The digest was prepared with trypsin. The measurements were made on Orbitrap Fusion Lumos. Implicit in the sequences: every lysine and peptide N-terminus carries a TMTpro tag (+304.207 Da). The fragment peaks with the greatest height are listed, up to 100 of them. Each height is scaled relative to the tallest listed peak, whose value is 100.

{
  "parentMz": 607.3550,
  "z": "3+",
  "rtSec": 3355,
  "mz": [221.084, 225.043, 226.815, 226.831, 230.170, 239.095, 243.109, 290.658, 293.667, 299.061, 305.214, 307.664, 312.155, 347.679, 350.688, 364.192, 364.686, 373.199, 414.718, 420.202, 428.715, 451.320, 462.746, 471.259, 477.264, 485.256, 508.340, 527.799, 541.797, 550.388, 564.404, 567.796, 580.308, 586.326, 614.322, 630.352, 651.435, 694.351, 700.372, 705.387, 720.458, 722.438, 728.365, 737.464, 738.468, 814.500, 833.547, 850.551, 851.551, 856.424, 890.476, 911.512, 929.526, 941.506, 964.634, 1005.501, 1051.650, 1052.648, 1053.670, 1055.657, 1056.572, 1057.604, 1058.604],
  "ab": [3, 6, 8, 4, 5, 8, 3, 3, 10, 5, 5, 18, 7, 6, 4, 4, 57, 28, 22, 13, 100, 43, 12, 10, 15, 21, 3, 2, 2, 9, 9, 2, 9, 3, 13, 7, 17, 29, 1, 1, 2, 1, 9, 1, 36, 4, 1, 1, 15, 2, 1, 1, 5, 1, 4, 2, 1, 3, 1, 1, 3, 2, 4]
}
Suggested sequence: GDHNQLISSIK (prob. 99%)
Chemical formula: C67[13C]14H136N18[15N]4O24
Calculated monoisotopic mass: 1819.0449 Da
Mass error: -0.9 ppm
Bond coverage: 9 of 10
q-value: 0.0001
Neutral mass: 1819.043 Da
Order not shown by the fragments: G1-D2
Marked peaks: internal NQ = 243.109, cleaved tag = 305.214, b3++ = 307.664, b4++ = 364.686, b5-NH3++ = 420.202, b5++ = 428.715, y1+ = 451.320, b2+ = 477.264, b6++ = 485.256, b7++ = 541.797, y2+ = 564.404, a3+ = 586.326, b3+ = 614.322, y3+ = 651.435, a4+ = 700.372, y4-H2O+ = 720.458, b4+ = 728.365, y4+ = 738.468, y5-H2O+ = 833.547, y5+ = 851.551, b5+ = 856.424, y6+ = 964.634
Looks chimeric with: AGM(ox)NPVDYTVK [z=3] - y2+ = 550.388, b3+ = 580.308, b4+ = 694.351, y4+ = 814.500, b6+ = 890.476, y5+ = 929.526, b7+ = 1005.501